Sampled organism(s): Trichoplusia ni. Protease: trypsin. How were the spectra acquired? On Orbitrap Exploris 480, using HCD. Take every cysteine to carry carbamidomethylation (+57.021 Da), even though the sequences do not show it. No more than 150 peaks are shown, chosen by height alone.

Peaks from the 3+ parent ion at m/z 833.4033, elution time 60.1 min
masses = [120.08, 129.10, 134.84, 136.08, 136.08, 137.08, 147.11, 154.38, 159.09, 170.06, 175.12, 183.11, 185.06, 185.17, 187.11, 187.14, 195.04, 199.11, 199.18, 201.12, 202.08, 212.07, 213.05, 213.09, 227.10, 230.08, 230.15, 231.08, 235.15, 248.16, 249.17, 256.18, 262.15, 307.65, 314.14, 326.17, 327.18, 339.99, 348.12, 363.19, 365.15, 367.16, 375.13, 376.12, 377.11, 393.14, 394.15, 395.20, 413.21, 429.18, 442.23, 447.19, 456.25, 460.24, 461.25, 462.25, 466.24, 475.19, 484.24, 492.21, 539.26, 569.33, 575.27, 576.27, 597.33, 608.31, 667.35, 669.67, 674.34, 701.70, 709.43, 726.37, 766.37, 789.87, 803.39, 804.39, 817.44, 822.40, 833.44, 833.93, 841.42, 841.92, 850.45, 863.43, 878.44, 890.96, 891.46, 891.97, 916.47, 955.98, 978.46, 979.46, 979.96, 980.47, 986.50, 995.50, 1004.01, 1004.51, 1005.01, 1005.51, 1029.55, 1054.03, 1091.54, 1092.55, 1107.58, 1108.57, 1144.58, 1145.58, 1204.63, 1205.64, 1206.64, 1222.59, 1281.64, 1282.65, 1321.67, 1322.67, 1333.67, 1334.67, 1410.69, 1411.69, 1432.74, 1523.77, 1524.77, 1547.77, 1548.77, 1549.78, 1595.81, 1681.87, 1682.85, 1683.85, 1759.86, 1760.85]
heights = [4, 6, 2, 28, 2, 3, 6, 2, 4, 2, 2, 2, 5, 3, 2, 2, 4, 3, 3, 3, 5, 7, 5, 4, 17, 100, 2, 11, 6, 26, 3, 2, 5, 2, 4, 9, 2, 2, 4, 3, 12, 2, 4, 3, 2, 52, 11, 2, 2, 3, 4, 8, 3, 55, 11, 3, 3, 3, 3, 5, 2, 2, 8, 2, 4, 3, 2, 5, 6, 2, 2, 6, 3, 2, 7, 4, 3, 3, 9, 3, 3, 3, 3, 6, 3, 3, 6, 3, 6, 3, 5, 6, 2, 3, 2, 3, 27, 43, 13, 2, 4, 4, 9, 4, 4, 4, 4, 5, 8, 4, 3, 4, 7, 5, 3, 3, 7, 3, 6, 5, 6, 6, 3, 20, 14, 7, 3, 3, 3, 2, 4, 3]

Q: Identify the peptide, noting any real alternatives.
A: DNYVPEVSALEHDIIEVDPDTK (very high, 99%)

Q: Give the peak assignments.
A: y1-H2O (129.10); Y immonium (136.08); Y immonium isotope (137.08); y1 (147.11); VS internal (187.11); PE-CO internal (199.11); a2 (202.08); b2-H2O (212.07); b2-NH3 (213.05); DP internal (213.09); PE internal (227.10); b2 (230.08); y2-H2O (230.15); b2 isotope (231.08); y2 (248.16); y2 isotope (249.17); PDT internal (314.14); VPE internal (326.17); VPE internal isotope (327.18); y3 (363.19); a3 (365.15); b3-H2O (375.13); b3-NH3 (376.12); b3 (393.14); b3 isotope (394.15); PEVS internal (413.21); y4-H2O (442.23); y4 (460.24); y4 isotope (461.25); y4 2nd isotope (462.25); b4-NH3 (475.19); PEVSA internal (484.24); b4 (492.21); y5 (575.27); y5 isotope (576.27); PEVSAL internal (597.33); y6 (674.34); y7 (803.39); y7 isotope (804.39); y15++ (841.42); y15++ isotope (841.92); y16++ (890.96); y8 (916.47); y18++ (1004.01); y18++ isotope (1004.51); y18++ 2nd isotope (1005.01); y18++ 3rd isotope (1005.51); y9 (1029.55); y10 (1144.58); y10 isotope (1145.58); y11 (1281.64); y11 isotope (1282.65); y12 (1410.69); y12 isotope (1411.69); y13 (1523.77); y13 isotope (1524.77)

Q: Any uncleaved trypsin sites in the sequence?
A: None were missed.

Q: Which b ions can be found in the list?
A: b2, b3 and b4.